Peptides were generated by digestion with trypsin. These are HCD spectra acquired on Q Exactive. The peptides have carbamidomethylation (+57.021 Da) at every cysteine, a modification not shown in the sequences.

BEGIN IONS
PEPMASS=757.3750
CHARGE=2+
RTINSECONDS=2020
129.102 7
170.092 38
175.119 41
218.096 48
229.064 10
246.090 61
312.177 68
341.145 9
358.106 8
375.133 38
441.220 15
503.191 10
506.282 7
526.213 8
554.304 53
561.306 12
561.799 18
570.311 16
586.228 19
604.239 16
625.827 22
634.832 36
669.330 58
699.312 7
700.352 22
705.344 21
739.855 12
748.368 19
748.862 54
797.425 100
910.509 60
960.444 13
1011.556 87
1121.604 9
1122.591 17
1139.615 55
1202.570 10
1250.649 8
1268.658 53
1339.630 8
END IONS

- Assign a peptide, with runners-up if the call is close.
  NMEQTIKDLQ(+0.98)HR 0.99

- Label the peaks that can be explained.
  {"y1": 175.119, "a2": 218.096, "b2-NH3": 229.064, "b2": 246.090, "y2": 312.177, "b3-NH3": 358.106, "b3": 375.133, "y3": 441.220, "b4": 503.191, "y8 2+": 506.282, "y4": 554.304, "y9-H2O 2+": 561.306, "y9-NH3 2+": 561.799, "y9 2+": 570.311, "b5-H2O": 586.228, "b5": 604.239, "y10-H2O 2+": 625.827, "y10 2+": 634.832, "y5": 669.330, "b6-H2O": 699.312, "y11 2+": 700.352, "precursor-H2O 2+": 748.368, "precursor-NH3 2+": 748.862, "y6": 797.425, "y7": 910.509, "b8": 960.444, "y8": 1011.556, "y9-H2O": 1121.604, "y9-NH3": 1122.591, "y9": 1139.615, "b10": 1202.570, "y10-H2O": 1250.649, "y10": 1268.658, "b11": 1339.630}

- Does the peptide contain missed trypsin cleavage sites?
  The missed-cleavage count is 1, with no cut after K7.